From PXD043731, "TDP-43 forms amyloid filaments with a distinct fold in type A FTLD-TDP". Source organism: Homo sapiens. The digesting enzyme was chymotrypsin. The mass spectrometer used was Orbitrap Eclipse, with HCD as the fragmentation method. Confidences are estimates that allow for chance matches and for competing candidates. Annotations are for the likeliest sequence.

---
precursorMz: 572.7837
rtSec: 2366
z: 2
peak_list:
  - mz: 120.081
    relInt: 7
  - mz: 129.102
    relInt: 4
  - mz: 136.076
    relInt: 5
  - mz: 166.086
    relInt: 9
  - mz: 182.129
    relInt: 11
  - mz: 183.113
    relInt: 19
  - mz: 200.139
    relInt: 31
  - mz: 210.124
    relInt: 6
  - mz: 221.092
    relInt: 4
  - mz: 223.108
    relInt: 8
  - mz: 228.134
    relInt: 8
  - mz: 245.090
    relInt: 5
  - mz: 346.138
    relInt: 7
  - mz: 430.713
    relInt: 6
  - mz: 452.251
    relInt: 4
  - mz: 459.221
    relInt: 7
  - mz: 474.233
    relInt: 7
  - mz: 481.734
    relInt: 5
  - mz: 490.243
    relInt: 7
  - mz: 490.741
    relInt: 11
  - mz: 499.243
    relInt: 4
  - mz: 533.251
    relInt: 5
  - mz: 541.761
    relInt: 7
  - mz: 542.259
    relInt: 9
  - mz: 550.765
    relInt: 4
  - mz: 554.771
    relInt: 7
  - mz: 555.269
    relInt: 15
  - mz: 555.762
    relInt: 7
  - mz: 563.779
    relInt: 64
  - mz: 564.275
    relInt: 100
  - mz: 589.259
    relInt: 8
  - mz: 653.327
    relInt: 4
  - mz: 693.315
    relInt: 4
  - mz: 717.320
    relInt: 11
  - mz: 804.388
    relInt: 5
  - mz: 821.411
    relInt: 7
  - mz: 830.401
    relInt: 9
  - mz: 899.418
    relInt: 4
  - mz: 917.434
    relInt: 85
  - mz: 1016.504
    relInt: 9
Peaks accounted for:
120.081: Imm-F
166.086: y(1)
200.139: a(2)
210.124: b(2)-H2O
223.108: y(2)
228.134: b(2)
452.251: y(4)
459.221: y(8)^2+
481.734: b(9)-NH3^2+
490.243: b(9)^2+
563.779: prec-H2O^2+
564.275: prec-NH3^2+
589.259: y(5)
693.315: b(6)
717.320: y(6)
804.388: b(7)-NH3
821.411: b(7)
830.401: y(7)
899.418: y(8)-H2O
917.434: y(8)
1016.504: y(9)
Suggested sequence: QVSLQDKTGF with a sodium ion in place of a proton (+21.982 Da); the site is not settled 90%
Observed mass: 1143.553 Da